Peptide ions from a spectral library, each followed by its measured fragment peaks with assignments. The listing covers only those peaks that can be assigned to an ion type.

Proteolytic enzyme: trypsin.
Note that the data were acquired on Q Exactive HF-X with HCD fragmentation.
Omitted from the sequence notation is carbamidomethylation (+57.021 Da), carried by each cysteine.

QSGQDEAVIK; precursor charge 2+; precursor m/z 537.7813
101.073;15(a1)  102.057;7(immonium E)  129.104;100(y1-18)  130.088;22(y1-17)  147.115;47(y1)
199.075;20(b2-17)  216.102;13(b2)  260.201;34(y2)  273.122;13(b3)  359.272;7(y3)
421.723;9(y8-17(2+))  430.311;12(y4)  528.779;65(prec-18(2+))  559.354;11(y5)  674.380;28(y6)
698.288;9(b7-18)  797.352;15(b8-18)  859.465;15(y8)  946.501;11(y9)
Certainty: 0.99

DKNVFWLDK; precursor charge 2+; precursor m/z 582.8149
120.083;100(immonium F)  129.104;13(y1-18)  130.088;2(y1-17)  147.115;4(y1)  226.122;6(b2-18)
244.133;4(b2)  358.179;2(b3)  361.192;2(NVF internal)  525.299;2(y8(2+))  561.311;3(y4)
574.296;2(prec-17(2+))  708.379;6(y5)  807.451;3(y6)  921.496;7(y7)
Certainty: 0.99

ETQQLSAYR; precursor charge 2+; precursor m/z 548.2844
101.073;26(immonium Q)  102.057;11(a1)  136.078;12(immonium Y)  175.122;24(y1)  203.106;8(a2)
212.106;11(TQ-18 internal)  213.091;14(b2-18)  230.116;8(TQ internal)  257.129;10(QQ internal)  321.160;5(y2-17)
338.186;14(y2)  341.150;21(b3-18)  358.176;12(TQQ internal)  360.199;7(y6-18(2+))  409.225;25(y3)
424.233;20(y7-18(2+))  435.233;15(LSAY internal)  469.211;17(b4-18)  496.259;100(y4)  609.345;67(y5)
720.379;16(y6-17)  737.406;48(y6)  848.438;11(y7-17)  865.468;24(y7)
Certainty: 0.99

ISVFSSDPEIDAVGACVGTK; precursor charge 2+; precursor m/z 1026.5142
120.083;10(immonium F)  147.115;4(y1)  183.116;5(b2-18)  187.111;4(SV internal)  201.126;13(b2)
219.153;7(VF-28 internal)  227.106;4(PE internal)  235.112;9(FS internal)  247.148;8(VF internal)  282.186;47(b3-18)
300.196;19(b3)  305.187;17(y3)  316.171;4(SVF-18 internal)  334.181;13(SVF internal)  340.192;4(PEI internal)
404.257;8(y4)  419.271;14(a4)  421.217;4(SVFS internal)  437.173;21(FSSD internal)  447.268;9(b4)
455.220;6(DPEI internal)  516.287;7(b5-18)  526.258;4(PEIDA internal)  534.305;4(b5)  564.291;17(y5)
625.329;4(PEIDAV internal)  635.329;8(y6)  658.839;12(y13(2+))  692.350;53(y7)  718.352;10(b7-18)
736.361;17(b7)  791.421;15(y8)  862.458;20(y9)  876.923;4(y17(2+))  977.486;32(y10)
1090.573;13(y11)  1219.626;6(y12)  1298.664;4(y13-18)  1316.671;100(y13)  1431.699;16(y14)
1518.734;17(y15)  1605.766;20(y16)  1752.833;5(y17)
Certainty: 0.99